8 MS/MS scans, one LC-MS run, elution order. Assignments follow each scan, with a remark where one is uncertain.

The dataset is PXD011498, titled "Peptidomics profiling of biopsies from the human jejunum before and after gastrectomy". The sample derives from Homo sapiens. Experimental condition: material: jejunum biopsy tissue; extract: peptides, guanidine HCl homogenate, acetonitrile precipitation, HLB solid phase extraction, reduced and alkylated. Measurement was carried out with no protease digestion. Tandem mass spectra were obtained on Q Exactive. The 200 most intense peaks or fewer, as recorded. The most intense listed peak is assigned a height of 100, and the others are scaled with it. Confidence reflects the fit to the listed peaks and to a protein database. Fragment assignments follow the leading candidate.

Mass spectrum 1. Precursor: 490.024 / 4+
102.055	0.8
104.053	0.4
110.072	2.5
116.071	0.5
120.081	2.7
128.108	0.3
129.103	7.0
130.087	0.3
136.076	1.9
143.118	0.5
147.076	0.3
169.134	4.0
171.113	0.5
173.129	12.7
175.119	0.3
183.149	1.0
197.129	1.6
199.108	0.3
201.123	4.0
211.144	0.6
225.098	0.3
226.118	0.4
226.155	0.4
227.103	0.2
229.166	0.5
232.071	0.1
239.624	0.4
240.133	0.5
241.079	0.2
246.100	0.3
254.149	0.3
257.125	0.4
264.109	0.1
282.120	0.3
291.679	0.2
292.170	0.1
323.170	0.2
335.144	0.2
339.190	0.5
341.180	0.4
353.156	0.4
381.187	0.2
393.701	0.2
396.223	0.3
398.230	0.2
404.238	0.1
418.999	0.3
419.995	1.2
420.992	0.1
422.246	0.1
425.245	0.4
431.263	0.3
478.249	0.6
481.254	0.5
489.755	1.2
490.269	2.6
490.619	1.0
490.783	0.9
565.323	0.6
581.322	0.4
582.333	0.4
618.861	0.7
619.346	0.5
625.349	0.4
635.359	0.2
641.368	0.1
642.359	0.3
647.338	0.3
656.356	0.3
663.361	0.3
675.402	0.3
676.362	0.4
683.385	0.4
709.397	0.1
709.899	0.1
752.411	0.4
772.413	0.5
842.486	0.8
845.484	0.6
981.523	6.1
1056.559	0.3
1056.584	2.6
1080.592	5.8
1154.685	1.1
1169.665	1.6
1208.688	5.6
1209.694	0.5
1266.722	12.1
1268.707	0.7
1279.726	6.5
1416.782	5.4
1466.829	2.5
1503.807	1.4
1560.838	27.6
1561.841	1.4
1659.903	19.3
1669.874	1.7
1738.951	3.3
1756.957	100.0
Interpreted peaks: 175.119 [y1]; 291.679 [y5^2]; 404.238 [y7^2]; 981.523 [y9]; 1080.592 [y10]; 1208.688 [y11]; 1279.726 [y12]; 1416.782 [y13]; 1503.807 [y14]; 752.411 [y14^2]; 1560.838 [y15]; 1659.903 [y16]; 1756.957 [y17]; 201.123 [b2]; 565.323 [y5-NH3]; 772.413 [y15-NH3^2]; 1738.951 [y17-H2O]; 173.129 [a2]; 169.134 [internal PV-CO]; 183.149 [internal LP-CO]; 197.129 [internal PV]; 211.144 [internal LP]; 225.098 [internal SH]; 226.118 [internal PQ]; 254.149 [internal PVG]; 264.109 [internal GSH-H2O]; 282.120 [internal GSH]; 323.170 [internal PQP]; 341.180 [internal PVGS]; 353.156 [internal GSHA]; 381.187 [internal VGSH]; 110.072 [imm H]; 1209.694 [y11+i]; 1561.841 [y15+i]
Best hit: SLPVGSHAKVSSPQPRGPR
Posterior probability: 99%
Alternative assignments: none
Molecular formula: C84H141N29O25 | Precursor neutral mass: 1956.067 Da

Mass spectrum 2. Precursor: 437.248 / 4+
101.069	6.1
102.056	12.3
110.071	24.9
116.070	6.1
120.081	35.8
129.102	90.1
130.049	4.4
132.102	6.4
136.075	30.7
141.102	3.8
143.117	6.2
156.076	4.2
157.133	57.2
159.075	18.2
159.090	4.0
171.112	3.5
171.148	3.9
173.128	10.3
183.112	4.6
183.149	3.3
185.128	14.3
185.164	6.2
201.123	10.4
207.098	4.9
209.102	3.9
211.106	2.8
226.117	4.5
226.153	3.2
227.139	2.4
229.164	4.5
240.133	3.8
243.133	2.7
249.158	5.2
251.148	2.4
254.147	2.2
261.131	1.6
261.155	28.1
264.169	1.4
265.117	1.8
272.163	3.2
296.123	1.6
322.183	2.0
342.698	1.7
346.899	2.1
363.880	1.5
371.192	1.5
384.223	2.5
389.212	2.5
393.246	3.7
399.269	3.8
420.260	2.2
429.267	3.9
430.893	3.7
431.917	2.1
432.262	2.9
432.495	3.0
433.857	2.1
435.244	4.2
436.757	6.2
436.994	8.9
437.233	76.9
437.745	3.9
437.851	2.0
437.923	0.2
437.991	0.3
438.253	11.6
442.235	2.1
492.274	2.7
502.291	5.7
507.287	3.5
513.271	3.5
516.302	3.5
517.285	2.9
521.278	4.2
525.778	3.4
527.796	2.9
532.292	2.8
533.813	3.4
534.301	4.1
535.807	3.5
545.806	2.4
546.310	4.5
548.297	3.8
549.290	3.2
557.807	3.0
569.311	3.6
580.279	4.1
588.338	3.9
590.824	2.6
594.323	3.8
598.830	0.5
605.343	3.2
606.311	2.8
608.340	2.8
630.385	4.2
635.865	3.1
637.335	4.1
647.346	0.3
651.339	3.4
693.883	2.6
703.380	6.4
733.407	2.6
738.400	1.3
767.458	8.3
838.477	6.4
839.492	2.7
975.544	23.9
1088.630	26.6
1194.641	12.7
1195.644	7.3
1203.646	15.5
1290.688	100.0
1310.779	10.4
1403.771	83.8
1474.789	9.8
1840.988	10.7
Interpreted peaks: 389.212 [y3]; 502.291 [y4]; 630.385 [y5]; 767.458 [y6]; 384.223 [y6^2]; 838.477 [y7]; 975.544 [y8]; 1088.630 [y9]; 1203.646 [y10]; 1290.688 [y11]; 430.893 [y11^3]; 1403.771 [y12]; 1474.789 [y13]; 492.274 [y13^3]; 521.278 [y14^3]; 185.128 [b2]; 272.163 [b3]; 535.807 [y9-H2O^2]; 637.335 [y11-NH3^2]; 693.883 [y12-NH3^2]; 254.147 [b3-H2O]; 157.133 [a2]; 159.075 [internal SA]; 173.128 [internal LS-CO]; 183.112 [internal LS-H2O]; 201.123 [internal LS]; 209.102 [internal HA]; 251.148 [internal LH]; 110.071 [imm H]
Best hit: ALSALSDLHAHKLRVD
Posterior probability: 99%
Alternative assignments: none
Molecular formula: C76H128N24O23 | Precursor neutral mass: 1744.963 Da

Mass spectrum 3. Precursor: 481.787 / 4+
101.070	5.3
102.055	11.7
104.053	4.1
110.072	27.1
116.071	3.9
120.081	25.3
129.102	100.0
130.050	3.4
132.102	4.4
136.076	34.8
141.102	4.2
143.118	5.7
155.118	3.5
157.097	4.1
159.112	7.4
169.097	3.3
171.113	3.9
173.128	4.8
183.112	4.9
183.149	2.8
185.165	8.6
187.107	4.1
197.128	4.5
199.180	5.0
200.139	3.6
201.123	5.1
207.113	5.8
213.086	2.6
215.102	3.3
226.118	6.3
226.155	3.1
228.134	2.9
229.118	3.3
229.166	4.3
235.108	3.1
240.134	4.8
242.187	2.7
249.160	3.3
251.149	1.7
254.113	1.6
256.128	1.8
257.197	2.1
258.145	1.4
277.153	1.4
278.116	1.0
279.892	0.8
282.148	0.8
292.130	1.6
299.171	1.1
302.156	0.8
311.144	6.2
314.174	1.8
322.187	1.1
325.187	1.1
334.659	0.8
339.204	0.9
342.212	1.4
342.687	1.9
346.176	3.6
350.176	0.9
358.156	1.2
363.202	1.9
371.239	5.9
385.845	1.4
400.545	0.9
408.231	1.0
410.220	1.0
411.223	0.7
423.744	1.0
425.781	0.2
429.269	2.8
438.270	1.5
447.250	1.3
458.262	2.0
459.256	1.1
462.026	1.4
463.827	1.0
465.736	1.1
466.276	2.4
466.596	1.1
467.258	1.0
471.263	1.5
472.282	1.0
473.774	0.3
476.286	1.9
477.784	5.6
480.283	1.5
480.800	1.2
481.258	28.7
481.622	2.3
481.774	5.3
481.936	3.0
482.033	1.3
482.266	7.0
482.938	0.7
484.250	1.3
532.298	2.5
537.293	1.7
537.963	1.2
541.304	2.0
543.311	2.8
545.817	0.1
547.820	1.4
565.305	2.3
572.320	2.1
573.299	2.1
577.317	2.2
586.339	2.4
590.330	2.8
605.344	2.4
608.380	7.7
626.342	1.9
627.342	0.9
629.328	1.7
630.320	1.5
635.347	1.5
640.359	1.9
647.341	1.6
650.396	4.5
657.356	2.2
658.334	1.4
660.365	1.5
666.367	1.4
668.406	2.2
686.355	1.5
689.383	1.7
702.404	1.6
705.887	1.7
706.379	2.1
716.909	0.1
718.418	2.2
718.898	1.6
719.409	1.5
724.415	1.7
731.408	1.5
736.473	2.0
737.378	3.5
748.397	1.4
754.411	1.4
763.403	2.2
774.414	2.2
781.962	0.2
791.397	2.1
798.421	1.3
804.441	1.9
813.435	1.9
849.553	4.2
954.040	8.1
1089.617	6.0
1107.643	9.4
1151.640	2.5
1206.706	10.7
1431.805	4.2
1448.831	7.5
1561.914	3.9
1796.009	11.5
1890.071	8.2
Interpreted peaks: 132.102 [y1]; 608.380 [y5]; 736.473 [y6]; 849.553 [y7]; 1107.643 [y9]; 1206.706 [y10]; 1448.831 [y12]; 1561.914 [y13]; 1796.009 [y15]; 200.139 [b2]; 363.202 [b3]; 476.286 [b4]; 590.330 [b5]; 718.418 [b6]; 473.774 [b8^2]; 171.113 [y2-H2O]; 1089.617 [y9-H2O]; 545.817 [y9-NH3^2]; 1431.805 [y12-NH3]; 183.112 [b2-NH3]; 346.176 [b3-NH3]; 459.256 [b4-NH3]; 572.320 [b5-H2O]; 573.299 [b5-NH3]; 342.212 [internal NKV]; 102.055 [imm E]; 136.076 [imm Y]
Best hit: KAYINKVEELKKKYGI
Posterior probability: 99%
Alternative assignments: none
Molecular formula: C90H150N22O24 | Precursor neutral mass: 1923.119 Da

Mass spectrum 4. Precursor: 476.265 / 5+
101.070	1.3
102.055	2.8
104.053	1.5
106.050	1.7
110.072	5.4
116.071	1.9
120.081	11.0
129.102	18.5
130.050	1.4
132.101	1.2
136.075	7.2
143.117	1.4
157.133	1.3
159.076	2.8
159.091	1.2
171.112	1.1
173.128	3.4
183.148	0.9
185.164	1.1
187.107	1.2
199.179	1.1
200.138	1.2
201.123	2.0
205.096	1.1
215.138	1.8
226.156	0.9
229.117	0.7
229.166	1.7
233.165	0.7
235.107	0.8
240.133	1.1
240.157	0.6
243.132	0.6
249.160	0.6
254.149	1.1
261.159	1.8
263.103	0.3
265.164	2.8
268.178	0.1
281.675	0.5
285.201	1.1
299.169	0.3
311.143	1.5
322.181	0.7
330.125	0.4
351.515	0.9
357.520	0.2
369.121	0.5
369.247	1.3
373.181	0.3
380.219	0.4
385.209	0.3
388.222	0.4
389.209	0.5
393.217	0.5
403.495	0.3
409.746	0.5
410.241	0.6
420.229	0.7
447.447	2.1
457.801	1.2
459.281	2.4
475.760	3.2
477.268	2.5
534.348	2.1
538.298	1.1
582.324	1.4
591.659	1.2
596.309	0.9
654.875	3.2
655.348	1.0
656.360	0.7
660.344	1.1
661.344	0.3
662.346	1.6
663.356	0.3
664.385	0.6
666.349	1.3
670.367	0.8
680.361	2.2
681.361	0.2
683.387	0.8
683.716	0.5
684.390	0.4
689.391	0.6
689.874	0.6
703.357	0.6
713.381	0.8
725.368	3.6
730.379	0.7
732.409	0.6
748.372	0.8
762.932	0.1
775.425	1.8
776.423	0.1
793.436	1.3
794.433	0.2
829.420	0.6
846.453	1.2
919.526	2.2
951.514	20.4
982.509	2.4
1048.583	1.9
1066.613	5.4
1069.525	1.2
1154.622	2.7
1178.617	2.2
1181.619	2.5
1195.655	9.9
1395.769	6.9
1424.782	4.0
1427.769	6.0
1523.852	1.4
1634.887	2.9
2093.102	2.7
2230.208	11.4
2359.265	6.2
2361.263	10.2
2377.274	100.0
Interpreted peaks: 322.181 [y2]; 1066.613 [y8]; 1195.655 [y9]; 654.875 [y10^2]; 1395.769 [y11]; 1523.852 [y12]; 2093.102 [y17]; 285.201 [b2]; 240.157 [b4^2]; 725.368 [b6]; 982.509 [b8]; 1069.525 [b9]; 1048.583 [y8-H2O]; 1178.617 [y9-NH3]; 689.391 [y11-H2O^2]; 689.874 [y11-NH3^2]; 1634.887 [y13-H2O]; 268.178 [b2-NH3]; 2377.274 [parent]; 102.055 [imm E]; 104.053 [imm M]; 120.081 [imm F]
Best hit: RKPPMDEKSLEEARKIFRF
Posterior probability: 90%
Alternative assignments: none
Molecular formula: C106H173N31O29S | Precursor neutral mass: 2376.289 Da

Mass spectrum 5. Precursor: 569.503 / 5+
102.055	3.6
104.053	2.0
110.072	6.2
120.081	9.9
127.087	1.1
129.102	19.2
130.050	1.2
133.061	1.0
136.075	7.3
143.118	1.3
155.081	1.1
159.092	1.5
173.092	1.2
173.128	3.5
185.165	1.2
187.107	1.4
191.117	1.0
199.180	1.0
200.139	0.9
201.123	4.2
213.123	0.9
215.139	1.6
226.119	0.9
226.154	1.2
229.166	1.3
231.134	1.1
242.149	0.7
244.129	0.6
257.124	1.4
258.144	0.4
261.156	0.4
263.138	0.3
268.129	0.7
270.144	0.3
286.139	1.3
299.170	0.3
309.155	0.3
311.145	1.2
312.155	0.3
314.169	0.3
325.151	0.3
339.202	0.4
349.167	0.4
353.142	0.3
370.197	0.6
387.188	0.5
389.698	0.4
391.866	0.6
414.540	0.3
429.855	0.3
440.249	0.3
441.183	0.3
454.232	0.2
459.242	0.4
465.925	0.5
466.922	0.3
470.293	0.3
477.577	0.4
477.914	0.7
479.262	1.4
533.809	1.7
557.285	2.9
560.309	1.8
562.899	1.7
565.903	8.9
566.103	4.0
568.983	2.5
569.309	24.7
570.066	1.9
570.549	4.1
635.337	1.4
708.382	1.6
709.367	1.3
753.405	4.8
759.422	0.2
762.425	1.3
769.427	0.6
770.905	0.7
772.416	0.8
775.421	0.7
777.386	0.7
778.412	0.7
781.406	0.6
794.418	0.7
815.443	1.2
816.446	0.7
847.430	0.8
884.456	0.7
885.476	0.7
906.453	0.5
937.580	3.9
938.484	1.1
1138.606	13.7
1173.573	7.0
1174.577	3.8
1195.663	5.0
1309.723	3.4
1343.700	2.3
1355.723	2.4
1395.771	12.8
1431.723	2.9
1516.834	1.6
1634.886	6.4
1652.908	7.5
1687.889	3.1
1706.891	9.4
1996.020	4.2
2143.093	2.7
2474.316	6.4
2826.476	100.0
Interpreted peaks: 937.580 [y7]; 533.809 [y8^2]; 1195.663 [y9]; 1395.771 [y11]; 465.925 [y11^3]; 762.425 [y12^2]; 1652.908 [y13]; 884.456 [y14^2]; 1996.020 [y16]; 2474.316 [y20]; 1309.723 [y22^2]; 226.119 [b2]; 1634.886 [y13-H2O]; 353.142 [b4-NH3]; 1173.573 [b11-H2O]; 1431.723 [b13-NH3]; 565.903 [parent-H2O^5]; 566.103 [parent-NH3^5]; 102.055 [imm E]; 104.053 [imm M]; 120.081 [imm F]; 1174.577 [b11-H2O+i]
Best hit: QPGSPRKPPMDEKSLEEARKIFRF
Posterior probability: 90%
Alternative assignments: none
Molecular formula: C126H203N37O36S | Precursor neutral mass: 2842.479 Da

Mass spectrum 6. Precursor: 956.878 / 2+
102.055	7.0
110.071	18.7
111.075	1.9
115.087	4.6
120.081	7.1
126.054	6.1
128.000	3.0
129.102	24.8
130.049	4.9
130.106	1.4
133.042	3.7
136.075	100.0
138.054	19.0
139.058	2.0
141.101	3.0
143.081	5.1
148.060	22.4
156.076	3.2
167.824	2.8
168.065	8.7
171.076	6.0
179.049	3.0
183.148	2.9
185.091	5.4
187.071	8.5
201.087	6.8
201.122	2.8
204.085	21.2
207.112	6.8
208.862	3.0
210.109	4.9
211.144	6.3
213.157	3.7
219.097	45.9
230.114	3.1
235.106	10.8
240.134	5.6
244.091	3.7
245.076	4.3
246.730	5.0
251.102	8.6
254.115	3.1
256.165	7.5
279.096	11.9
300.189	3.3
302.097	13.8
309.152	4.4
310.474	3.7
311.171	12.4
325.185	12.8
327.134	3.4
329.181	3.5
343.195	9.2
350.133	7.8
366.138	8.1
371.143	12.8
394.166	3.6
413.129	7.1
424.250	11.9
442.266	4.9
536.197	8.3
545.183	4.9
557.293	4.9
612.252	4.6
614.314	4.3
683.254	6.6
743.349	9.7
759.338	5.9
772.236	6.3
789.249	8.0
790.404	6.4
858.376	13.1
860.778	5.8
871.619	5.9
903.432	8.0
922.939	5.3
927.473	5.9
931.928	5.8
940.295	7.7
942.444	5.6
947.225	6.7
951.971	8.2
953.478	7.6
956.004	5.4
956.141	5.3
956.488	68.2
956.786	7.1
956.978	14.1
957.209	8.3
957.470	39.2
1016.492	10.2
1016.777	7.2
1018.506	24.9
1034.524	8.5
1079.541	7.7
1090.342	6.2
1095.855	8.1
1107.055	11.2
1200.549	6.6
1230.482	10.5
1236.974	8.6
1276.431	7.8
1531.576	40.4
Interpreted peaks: 148.060 [y1]; 219.097 [y2]; 683.254 [y6]; 143.081 [b2]; 256.165 [b3]; 343.195 [b4]; 442.266 [b5]; 557.293 [b6]; 614.314 [b7]; 743.349 [b8]; 858.376 [b9]; 1531.576 [b15]; 130.049 [y1-H2O]; 201.087 [y2-H2O]; 325.185 [b4-H2O]; 424.250 [b5-H2O]; 115.087 [a2]; 300.189 [internal LSV]; 302.097 [internal DGE]; 350.133 [internal DYA]; 102.055 [imm E]; 136.075 [imm Y]
Best hit: AALSVDGEDENEGEDYAE
Posterior probability: 99%
Alternative assignments: none
Molecular formula: C77H113N19O38 | Precursor neutral mass: 1911.741 Da

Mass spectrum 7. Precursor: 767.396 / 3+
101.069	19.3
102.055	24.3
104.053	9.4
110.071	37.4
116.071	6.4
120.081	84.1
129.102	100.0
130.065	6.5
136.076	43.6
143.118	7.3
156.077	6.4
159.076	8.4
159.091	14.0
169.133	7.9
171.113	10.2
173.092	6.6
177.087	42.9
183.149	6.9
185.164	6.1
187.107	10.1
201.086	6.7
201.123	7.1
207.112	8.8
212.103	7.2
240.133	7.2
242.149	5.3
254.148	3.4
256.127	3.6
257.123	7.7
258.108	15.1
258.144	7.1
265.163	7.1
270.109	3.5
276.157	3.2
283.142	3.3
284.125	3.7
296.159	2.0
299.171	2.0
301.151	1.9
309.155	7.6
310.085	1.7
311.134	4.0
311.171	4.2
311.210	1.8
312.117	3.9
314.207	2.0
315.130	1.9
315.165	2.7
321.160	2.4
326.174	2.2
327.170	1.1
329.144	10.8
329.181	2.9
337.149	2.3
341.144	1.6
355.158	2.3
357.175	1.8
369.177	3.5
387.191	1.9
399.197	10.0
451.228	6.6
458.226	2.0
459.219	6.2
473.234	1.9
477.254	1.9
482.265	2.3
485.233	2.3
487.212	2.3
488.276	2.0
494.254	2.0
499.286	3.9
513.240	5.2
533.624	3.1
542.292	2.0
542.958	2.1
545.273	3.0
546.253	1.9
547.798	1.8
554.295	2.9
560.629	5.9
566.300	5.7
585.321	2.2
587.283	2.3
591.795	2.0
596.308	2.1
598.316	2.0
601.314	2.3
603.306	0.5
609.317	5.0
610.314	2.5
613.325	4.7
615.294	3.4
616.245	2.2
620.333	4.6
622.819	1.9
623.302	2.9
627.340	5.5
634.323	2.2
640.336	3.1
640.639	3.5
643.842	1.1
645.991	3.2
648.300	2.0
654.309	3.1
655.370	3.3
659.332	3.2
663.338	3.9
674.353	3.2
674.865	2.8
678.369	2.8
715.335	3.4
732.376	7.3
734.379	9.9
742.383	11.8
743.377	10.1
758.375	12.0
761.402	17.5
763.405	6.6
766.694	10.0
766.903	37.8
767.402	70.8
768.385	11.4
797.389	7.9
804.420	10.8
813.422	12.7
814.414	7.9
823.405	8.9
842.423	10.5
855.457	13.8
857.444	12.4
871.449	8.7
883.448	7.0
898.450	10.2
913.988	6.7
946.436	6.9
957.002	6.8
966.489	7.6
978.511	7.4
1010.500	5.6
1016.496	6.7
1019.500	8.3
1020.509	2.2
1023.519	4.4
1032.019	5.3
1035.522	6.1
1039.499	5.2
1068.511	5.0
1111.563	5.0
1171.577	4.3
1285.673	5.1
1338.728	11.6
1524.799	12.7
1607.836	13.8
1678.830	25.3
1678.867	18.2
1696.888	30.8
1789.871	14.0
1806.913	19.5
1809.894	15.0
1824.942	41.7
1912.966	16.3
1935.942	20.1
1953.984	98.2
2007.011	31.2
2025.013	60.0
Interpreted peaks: 177.087 [y2]; 276.157 [y3]; 201.086 [b2]; 329.181 [b3]; 499.286 [b5]; 627.340 [b6]; 742.383 [b7]; 855.457 [b8]; 620.333 [b11^2]; 1338.728 [b12]; 734.379 [b13^2]; 1524.799 [b14]; 813.422 [b15^2]; 1696.888 [b16]; 1824.942 [b17]; 1953.984 [b18]; 2025.013 [b19]; 159.076 [y2-H2O]; 258.144 [y3-H2O]; 458.226 [y5-H2O]; 758.375 [y8-H2O]; 1171.577 [y12-H2O]; 311.171 [b3-H2O]; 369.177 [b4-NH3]; 482.265 [b5-NH3]; 547.798 [b10-NH3^2]; 1607.836 [b15-H2O]; 804.420 [b15-H2O^2]; 1678.867 [b16-H2O]; 1806.913 [b17-H2O]; 1935.942 [b18-H2O]; 2007.011 [b19-H2O]; 173.092 [a2]; 761.402 [parent-H2O^3]; 283.142 [internal TAQ-H2O]; 299.171 [internal GLQ]; 301.151 [internal TAQ]; 311.134 [internal AQE-H2O]; 329.144 [internal AQE]; 357.175 [internal LQD]; 485.233 [internal QQVE]; 101.069 [imm Q]; 102.055 [imm E]
Best hit: [Acetyl]-ASKGLQDLKQQVEGTAQEAVSA
Posterior probability: 99%
Alternative assignments: none
Molecular formula: C96H162N28O37 | Precursor neutral mass: 2299.166 Da

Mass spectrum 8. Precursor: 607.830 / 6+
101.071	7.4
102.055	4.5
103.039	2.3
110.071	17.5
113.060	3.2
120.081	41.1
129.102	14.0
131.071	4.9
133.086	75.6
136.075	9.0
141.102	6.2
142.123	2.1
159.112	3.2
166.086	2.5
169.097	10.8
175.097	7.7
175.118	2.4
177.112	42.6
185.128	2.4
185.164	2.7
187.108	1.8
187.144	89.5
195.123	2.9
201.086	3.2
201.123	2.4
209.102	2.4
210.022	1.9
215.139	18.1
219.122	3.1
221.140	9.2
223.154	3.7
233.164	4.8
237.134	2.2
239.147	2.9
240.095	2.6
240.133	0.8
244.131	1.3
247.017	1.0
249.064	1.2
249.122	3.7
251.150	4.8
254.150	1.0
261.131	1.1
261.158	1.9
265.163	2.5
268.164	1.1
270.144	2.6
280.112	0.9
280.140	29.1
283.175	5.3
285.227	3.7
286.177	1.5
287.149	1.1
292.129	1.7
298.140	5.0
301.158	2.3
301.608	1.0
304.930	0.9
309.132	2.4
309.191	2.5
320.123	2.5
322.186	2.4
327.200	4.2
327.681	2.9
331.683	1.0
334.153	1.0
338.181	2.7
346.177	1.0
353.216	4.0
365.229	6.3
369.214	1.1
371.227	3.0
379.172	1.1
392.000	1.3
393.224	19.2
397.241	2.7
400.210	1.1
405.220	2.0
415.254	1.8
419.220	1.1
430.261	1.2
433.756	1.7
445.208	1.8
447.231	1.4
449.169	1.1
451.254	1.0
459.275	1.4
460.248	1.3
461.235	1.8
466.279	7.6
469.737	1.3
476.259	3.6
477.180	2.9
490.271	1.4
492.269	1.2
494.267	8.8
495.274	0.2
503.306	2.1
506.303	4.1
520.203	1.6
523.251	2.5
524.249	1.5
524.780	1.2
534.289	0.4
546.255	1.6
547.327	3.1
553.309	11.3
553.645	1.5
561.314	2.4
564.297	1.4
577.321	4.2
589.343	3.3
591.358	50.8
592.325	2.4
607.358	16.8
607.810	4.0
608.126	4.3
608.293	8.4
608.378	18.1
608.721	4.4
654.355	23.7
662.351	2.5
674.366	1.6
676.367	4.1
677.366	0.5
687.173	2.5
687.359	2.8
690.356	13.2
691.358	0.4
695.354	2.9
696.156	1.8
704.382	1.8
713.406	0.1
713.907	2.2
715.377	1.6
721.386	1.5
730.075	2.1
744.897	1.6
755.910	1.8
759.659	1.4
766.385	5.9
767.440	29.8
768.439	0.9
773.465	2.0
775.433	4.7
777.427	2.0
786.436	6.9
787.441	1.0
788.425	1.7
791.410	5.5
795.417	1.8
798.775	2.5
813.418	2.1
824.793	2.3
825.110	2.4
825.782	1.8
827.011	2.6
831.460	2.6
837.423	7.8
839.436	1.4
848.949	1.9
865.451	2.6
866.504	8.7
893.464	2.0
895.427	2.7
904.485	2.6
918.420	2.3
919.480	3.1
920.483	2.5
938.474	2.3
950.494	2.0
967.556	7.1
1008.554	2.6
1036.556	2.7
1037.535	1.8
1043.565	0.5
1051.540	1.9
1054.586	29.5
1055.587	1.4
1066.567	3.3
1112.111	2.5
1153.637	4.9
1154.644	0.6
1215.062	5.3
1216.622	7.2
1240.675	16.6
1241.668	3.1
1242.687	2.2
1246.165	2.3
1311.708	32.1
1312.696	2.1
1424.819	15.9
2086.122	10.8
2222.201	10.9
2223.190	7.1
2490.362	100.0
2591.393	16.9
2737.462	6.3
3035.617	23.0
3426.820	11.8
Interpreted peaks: no assignments
Best hit: none found
Precursor neutral mass: 3640.936 Da